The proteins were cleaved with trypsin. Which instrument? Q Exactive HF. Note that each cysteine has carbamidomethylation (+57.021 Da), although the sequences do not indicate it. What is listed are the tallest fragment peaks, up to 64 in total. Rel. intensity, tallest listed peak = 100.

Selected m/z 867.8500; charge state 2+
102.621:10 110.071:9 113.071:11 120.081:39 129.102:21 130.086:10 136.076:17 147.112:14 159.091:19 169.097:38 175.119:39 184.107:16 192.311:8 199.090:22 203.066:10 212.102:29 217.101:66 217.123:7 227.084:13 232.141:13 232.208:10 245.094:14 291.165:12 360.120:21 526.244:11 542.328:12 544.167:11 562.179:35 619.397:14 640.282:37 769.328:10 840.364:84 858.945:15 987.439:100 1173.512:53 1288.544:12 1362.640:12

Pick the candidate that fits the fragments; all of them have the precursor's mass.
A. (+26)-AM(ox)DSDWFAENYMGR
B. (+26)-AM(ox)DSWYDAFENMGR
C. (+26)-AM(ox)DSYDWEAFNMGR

A.

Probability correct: 90%
Ion assignments: 120.081 imm. F | 136.076 imm. Y | 159.091 imm. W | 175.119 y(1) | 203.066 internal-DS | 217.101 a(2) | 227.084 b(2)-H2O | 232.141 y(2) | 245.094 b(2) | 360.120 b(3) | 526.244 y(4) | 544.167 b(5)-H2O | 562.179 b(5) | 640.282 y(5) | 769.328 y(6) | 840.364 y(7) | 987.439 y(8) | 1173.512 y(9) | 1288.544 y(10)